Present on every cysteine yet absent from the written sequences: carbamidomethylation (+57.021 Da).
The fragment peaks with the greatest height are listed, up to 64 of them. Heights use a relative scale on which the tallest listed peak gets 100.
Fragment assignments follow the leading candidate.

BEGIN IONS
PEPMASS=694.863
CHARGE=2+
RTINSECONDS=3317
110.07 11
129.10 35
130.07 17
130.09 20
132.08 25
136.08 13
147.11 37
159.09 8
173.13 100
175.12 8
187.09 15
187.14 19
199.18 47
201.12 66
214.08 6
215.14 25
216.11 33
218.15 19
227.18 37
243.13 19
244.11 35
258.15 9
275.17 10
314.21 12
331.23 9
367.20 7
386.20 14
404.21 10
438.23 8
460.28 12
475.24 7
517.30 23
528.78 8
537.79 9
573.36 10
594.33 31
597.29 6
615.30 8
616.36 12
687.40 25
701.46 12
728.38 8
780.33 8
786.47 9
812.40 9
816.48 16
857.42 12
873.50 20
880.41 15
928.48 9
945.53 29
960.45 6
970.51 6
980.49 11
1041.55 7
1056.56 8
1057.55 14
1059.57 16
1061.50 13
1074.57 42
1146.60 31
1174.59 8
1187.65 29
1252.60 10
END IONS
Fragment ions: 110.07 is imm. H, 136.08 is imm. Y, 175.12 is y1, 187.14 is a2, 215.14 is b2, 475.24 is y3, 960.45 is y7, 1061.50 is y8, 1174.59 is y9
Top candidate: TLLTEQLDHYR
Confidence: probable
Share of listed intensity explained: 9%; Bonds covered: 5 of 10; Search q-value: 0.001; Order not shown by the fragments: T1-L2, E5-D8, H9-Y10
Likely interfering peptide: SLLEEDKIELAK [z=2] - 147.11 is y1, 201.12 is b2, 218.15 is y2, 314.21 is b3, 331.23 is y3, 460.28 is y4, 573.36 is y5, 701.46 is y6, 816.48 is y7, 945.53 is y8, 1057.55 is b9, 1074.57 is y9, 1187.65 is y10

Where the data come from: The proteins underwent trypsin digestion. Acquisition details: instrument Orbitrap Exploris 480, fragmentation HCD.